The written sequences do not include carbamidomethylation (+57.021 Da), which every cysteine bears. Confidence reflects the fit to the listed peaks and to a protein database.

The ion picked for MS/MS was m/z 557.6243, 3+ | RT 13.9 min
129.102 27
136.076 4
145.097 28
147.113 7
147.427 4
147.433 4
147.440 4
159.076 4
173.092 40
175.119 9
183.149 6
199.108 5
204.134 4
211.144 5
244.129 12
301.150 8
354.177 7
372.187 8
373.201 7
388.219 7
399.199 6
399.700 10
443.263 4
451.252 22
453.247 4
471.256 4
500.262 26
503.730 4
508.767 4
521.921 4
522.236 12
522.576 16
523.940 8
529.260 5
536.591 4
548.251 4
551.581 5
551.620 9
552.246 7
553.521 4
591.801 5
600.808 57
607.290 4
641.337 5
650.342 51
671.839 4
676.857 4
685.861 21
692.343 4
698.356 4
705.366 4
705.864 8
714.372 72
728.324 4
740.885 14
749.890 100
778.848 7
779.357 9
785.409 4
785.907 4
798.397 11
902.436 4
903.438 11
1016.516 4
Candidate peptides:
  TAAGAVSPDSRPETRR 99%
Calculated mass: 1669.8496 Da; Precursor error: +0.9 ppm; Matched intensity: 70%; Precursor neutral mass: 1669.851 Da
Fragment matches:
129.102 27 ?
136.076 4 ?
145.097 28 a2
147.113 7 ?
147.427 4 ?
147.433 4 ?
147.440 4 ?
159.076 4 ?
173.092 40 b2
175.119 9 y1
183.149 6 ?
199.108 5 ?
204.134 4 ?
211.144 5 ?
244.129 12 b3
301.150 8 b4
354.177 7 b5-H2O
372.187 8 b5
373.201 7 ?
388.219 7 ?
399.199 6 ?
399.700 10 ?
443.263 4 a6
451.252 22 y7^2+
453.247 4 b6-H2O
471.256 4 b6
500.262 26 y14^3+
503.730 4 ?
508.767 4 y8^2+
521.921 4 ?
522.236 12 ?
522.576 16 ?
523.940 8 y15^3+
529.260 5 ?
536.591 4 ?
548.251 4 ?
551.581 5 ?
551.620 9 precursor-H2O^3+
552.246 7 ?
553.521 4 ?
591.801 5 y10-H2O^2+
600.808 57 y10^2+
607.290 4 ?
641.337 5 y5-NH3
650.342 51 y11^2+
671.839 4 ?
676.857 4 y12-H2O^2+
685.861 21 y12^2+
692.343 4 ?
698.356 4 ?
705.366 4 y13-H2O^2+
705.864 8 y13-NH3^2+
714.372 72 y13^2+
728.324 4 ?
740.885 14 y14-H2O^2+
749.890 100 y14^2+
778.848 7 ?
779.357 9 ?
785.409 4 y15^2+
785.907 4 y15^2+ iso1
798.397 11 ?
902.436 4 ?
903.438 11 ?
1016.516 4 y8

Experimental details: Conditions of this sample: run type: standard. For these spectra the fragmentation method was HCD. Origin: chemical peptide synthesis.